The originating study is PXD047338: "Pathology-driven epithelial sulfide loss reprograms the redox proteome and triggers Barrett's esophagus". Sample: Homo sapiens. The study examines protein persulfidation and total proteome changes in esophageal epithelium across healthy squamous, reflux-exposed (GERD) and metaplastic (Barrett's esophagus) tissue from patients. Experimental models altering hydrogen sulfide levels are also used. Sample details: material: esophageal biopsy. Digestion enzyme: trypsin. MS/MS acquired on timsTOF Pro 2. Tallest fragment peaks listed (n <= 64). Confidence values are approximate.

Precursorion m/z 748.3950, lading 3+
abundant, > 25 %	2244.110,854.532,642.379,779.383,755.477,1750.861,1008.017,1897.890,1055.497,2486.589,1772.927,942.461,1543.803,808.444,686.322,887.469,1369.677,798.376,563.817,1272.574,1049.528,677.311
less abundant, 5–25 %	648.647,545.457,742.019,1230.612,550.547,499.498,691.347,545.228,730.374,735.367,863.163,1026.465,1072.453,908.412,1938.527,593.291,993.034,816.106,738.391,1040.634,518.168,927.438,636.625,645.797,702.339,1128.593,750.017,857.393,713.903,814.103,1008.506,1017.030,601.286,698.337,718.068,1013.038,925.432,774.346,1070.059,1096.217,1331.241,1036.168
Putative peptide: ENM(ox)IDKDVELSVVLPGDIIK
Confidence: 90%
Not ruled out: -
Elemental formula: C98H167N23O34S
Theoretical neutral mass: 2242.1767 Da
Error: -6.0 ppm
Bond coverage: 4 of 19
Protein: Cordon-bleu protein-like 1 (COBLL1, Q53SF7)
Assigned peaks:
- 642.379: y6
- 645.797: b11^2+
- 686.322: b12-H2O^2+
- 854.532: y8
- 927.438: b17-NH3^2+
- 1040.634: y10
- 1072.453: b9-H2O
- 1272.574: b11-H2O